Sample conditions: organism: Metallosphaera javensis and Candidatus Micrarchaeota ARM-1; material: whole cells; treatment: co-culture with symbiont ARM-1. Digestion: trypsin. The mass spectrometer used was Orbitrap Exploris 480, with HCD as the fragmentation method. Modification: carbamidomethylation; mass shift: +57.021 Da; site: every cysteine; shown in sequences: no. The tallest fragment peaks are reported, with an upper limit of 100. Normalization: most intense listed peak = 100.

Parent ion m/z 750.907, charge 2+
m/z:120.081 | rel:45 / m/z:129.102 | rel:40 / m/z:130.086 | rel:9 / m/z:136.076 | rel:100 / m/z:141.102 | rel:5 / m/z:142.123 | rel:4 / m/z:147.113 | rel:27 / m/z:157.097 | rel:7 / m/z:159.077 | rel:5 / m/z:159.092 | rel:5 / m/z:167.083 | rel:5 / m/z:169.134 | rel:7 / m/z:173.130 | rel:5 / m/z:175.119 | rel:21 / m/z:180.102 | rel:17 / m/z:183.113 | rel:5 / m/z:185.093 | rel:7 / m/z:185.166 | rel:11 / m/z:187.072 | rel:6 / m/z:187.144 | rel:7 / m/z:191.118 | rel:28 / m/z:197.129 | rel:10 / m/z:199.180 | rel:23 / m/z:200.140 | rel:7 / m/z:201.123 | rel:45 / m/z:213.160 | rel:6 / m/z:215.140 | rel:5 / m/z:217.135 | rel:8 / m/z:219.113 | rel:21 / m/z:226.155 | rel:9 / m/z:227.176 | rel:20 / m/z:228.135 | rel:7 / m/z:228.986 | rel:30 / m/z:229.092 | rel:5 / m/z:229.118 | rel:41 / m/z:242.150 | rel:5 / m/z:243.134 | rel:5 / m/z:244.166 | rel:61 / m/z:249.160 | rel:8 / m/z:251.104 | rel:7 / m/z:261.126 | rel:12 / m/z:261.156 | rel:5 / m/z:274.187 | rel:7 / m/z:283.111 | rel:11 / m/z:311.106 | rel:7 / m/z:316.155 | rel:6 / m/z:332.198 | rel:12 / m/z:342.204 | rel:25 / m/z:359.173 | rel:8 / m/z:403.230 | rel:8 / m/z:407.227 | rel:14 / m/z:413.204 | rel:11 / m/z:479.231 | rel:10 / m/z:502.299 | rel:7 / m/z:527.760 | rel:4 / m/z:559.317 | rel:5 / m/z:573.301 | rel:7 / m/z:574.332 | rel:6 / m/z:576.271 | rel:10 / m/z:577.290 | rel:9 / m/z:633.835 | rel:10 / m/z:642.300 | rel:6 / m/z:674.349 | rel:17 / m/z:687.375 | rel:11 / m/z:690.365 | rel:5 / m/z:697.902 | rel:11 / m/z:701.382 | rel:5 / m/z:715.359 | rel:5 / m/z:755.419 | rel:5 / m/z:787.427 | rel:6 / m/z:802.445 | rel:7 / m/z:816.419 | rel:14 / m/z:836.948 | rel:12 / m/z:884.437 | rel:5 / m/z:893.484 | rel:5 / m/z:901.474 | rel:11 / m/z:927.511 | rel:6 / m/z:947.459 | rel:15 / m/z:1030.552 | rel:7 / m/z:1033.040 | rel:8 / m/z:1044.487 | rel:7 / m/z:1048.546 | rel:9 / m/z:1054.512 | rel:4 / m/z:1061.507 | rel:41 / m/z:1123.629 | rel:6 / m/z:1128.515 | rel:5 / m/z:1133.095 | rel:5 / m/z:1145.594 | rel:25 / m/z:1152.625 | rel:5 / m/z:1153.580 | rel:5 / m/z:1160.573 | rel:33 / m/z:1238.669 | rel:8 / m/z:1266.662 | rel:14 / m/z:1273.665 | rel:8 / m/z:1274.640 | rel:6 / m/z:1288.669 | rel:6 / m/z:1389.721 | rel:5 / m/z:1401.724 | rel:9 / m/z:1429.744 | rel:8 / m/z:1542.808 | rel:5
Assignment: LLEPFNIGDVEVR [confident]
Matched intensity: 17% | Bond coverage: 10 of 12 | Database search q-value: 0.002
Peak assignments: 120.08 = Imm-F, 1145.59 = y10, 199.18 = a2, 175.12 = y1, 227.18 = b2, 674.35 = y6, 901.47 = y8, 1048.55 = y9, 403.23 = y3, 274.19 = y2, 573.30 = y10^2, 502.30 = y4, 787.43 = y7, 1274.64 = y11